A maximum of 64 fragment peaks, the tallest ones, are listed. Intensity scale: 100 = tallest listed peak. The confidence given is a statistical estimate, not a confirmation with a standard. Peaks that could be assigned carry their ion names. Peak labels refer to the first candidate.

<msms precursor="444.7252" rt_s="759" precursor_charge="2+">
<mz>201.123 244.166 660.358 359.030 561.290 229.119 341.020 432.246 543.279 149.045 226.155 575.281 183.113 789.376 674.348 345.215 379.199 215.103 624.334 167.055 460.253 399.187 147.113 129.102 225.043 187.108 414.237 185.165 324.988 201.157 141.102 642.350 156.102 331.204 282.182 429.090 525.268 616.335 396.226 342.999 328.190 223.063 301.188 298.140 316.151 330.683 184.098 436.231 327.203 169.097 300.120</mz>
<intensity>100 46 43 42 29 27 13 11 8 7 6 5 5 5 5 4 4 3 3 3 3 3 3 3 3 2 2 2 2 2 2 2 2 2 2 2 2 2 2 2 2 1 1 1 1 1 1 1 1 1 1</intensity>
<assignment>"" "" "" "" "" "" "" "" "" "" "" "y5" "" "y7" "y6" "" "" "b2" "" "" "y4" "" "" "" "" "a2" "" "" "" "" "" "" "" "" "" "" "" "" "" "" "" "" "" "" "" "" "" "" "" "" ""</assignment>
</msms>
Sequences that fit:
  VDVDEVGR (confidence 90%)
Mods: none
Formula: C36H61N11O15
Theoretical neutral mass: 887.4349 Da
Error: +1.1 ppm
Intensity explained: 5%
Backbone bonds with an ion: 4 of 7
Measured neutral mass: 887.436 Da
Likely co-fragmented peptide: DLVESTPK [z=2] - 147.113: y1, 229.119: b2, 244.166: y2, 328.190: b3, 345.215: y3, 432.246: y4, 561.290: y5, 660.358: y6

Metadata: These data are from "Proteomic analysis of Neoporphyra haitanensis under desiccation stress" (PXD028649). Species of origin: Pyropia haitanensis. Digestion protease: trypsin. Which instrument and fragmentation? Orbitrap Fusion Lumos and HCD.